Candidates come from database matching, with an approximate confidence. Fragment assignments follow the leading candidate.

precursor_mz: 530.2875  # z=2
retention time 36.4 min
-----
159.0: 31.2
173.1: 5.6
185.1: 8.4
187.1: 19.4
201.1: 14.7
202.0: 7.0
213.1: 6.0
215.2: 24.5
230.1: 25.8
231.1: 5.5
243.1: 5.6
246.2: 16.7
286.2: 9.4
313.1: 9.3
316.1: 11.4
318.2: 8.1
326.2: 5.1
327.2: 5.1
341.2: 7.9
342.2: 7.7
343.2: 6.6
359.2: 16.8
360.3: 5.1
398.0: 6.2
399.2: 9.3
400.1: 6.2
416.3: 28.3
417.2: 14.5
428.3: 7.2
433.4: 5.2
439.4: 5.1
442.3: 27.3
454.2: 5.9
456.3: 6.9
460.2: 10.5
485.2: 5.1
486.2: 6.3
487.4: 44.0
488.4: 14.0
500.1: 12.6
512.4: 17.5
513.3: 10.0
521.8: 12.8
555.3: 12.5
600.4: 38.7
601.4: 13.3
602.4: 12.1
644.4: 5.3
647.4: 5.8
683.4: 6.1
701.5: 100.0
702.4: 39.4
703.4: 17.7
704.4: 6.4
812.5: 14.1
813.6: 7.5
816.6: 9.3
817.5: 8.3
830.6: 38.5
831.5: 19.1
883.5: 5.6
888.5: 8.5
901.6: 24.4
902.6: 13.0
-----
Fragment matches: 246.2 [y_2 +VK]; 416.3 [y_4 +GI]; 487.4 [y_5 +A]; 600.4 [y_6 +L]; 701.5 [y_7 +T]; 830.6 [y_8 +E]; 901.6 [y_9 +A]; 159.0 [b_1 +[Carbamyl]-D]; 230.1 [b_2 +A]; 359.2 [b_3 +E]; 460.2 [b_4 +T]; 644.4 [b_6 +LA]; 812.5 [y_8-H2O]; 883.5 [y_9-H2O]; 213.1 [b_2-NH3]; 555.3 [b_5-H2O]; 360.3 [b_3+i]; 488.4 [y_5+i]; 601.4 [y_6+i]; 702.4 [y_7+i]; 831.5 [y_8+i]; 902.6 [y_9+i]
Possible identities:
1) [Carbamyl]-DAETLAGIVK 85%
Formula: C45H78N12O17 | Calculated mass: 1058.5608 Da | Share of listed intensity explained: 57% | Bond coverage: 7 of 9 | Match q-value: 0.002 | Precursor neutral mass: 1058.560 Da | Residues the ladder does not order: G7-I8, V9-K10

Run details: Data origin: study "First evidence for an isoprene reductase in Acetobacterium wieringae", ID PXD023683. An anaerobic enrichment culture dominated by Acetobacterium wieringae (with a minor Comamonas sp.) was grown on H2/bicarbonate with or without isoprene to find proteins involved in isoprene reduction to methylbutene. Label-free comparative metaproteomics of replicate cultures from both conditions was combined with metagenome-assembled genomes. The sample: organism: enrichment culture (Acetobacterium wieringae and Comamonas sp.); material: cells; medium: H2/bicarbonate minimal medium; treatment: isoprene; time: 10 days. Protein cleavage by trypsin. Spectra from Orbitrap Fusion Lumos, fragmentation method HCD. Fragment masses are of low resolution, good to about 0.5 m/z.